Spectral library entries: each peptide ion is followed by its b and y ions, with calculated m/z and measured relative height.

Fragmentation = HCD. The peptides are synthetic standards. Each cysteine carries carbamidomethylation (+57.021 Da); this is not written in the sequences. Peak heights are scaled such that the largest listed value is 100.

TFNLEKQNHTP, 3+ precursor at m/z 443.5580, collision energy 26
[853.416, 20] y7
[614.309, 48] y10++
[605.293, 54] b5
[556.778, 29] b9++
[540.775, 100] y9++
[483.754, 50] y8++
[249.123, 44] b2
[116.071, 60] y1

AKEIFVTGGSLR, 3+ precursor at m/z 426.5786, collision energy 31
[689.394, 8] y7
[688.403, 9] b6
[590.326, 95] y6
[589.334, 26] b5
[489.278, 100] y5
[442.266, 8] b4
[432.257, 32] y4
[395.229, 2] b7++
[375.235, 9] y3
[329.182, 6] b3
[295.666, 9] y6++
[288.203, 4] y2
[245.143, 1] y5++
[200.139, 8] b2
[188.121, 1] y3++
[175.119, 11] y1

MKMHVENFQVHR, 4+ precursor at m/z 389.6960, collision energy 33
[1028.527, 5] y8
[929.459, 10] y7
[870.396, 8] b7
[800.416, 11] y6
[756.353, 5] b6
[686.373, 13] y5
[583.297, 8] y9++
[539.305, 43] y4
[528.242, 12] b4
[514.767, 3] y8++
[509.236, 6] b8++
[475.579, 2] y11+++
[465.233, 4] y7++
[435.702, 16] b7++
[411.246, 100] y3
[400.712, 4] y6++
[378.680, 3] b6++
[343.690, 5] y5++
[312.178, 93] y2
[270.156, 1] y4++
[264.625, 2] b4++
[260.143, 7] b2
[206.127, 6] y3++
[175.119, 88] y1
[156.593, 16] y2++

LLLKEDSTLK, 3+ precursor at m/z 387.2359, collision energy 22
[933.525, 1] y8
[900.504, 1] b8
[820.441, 6] y7
[799.456, 1] b7
[712.424, 1] b6
[692.346, 13] y6
[597.397, 1] b5
[563.304, 2] y5
[523.808, 53] y9++
[507.298, 1] b9++
[467.266, 100] y8++
[450.755, 1] b8++
[448.277, 4] y4
[410.724, 25] y7++
[400.232, 1] b7++
[361.245, 1] y3
[356.716, 1] b6++
[346.677, 1] y6++
[340.259, 1] b3
[299.202, 1] b5++
[282.155, 1] y5++
[260.197, 2] y2
[234.681, 1] b4++
[227.175, 18] b2
[224.642, 1] y4++
[181.126, 1] y3++
[147.113, 5] y1

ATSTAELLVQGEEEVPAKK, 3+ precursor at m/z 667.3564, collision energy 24
[1326.726, 1] y12
[1213.642, 4] y11
[1200.611, 1] b12
[1114.574, 6] y10
[986.515, 10] y9
[965.012, 6] y18++
[929.494, 2] y8
[914.489, 100] y17++
[886.488, 1] b9
[870.973, 26] y16++
[820.449, 36] y15++
[800.451, 3] y7
[787.420, 1] b8
[784.930, 31] y14++
[720.409, 16] y13++
[674.336, 1] b7
[671.409, 2] y6
[663.867, 15] y12++
[607.325, 9] y11++
[561.251, 1] b6
[557.791, 6] y10++
[542.366, 3] y5
[493.761, 3] y9++
[465.251, 1] y8++
[443.298, 19] y4
[432.209, 2] b5
[400.729, 1] y7++
[361.172, 2] b4
[346.245, 1] y3
[275.208, 1] y2
[260.124, 1] b3
[173.092, 30] b2
[147.113, 2] y1

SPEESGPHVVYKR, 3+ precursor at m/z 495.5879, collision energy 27
[1182.543, 1] b11
[1042.579, 1] y9
[955.547, 1] y8
[821.342, 1] b8
[801.473, 1] y6
[699.362, 19] y12++
[684.284, 1] b7
[664.414, 12] y5
[655.822, 3] b12++
[650.836, 100] y11++
[587.231, 1] b6
[586.315, 38] y10++
[565.346, 19] y4
[530.209, 2] b5
[521.793, 36] y9++
[510.243, 2] b10++
[478.277, 12] y8++
[466.277, 6] y3
[460.709, 5] b9++
[449.767, 5] y7++
[443.177, 4] b4
[411.175, 11] b8++
[401.240, 1] y6++
[332.711, 3] y5++
[314.135, 6] b3
[303.214, 1] y2
[185.092, 20] b2
[175.119, 8] y1

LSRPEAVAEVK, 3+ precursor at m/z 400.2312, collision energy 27
[953.505, 1] b9
[842.462, 4] y8
[824.462, 2] b8
[753.425, 5] b7
[654.357, 23] b6
[616.366, 4] y6
[583.320, 10] b5
[545.329, 7] y5
[543.301, 100] y10++
[499.785, 8] y9++
[446.261, 22] y4
[421.735, 2] y8++
[412.735, 1] b8++
[377.216, 1] b7++
[375.224, 3] y3
[357.224, 5] b3
[327.682, 4] b6++
[292.164, 1] b5++
[273.168, 2] y5++
[246.181, 23] y2
[223.634, 1] y4++
[201.123, 12] b2
[179.116, 1] b3++
[147.113, 13] y1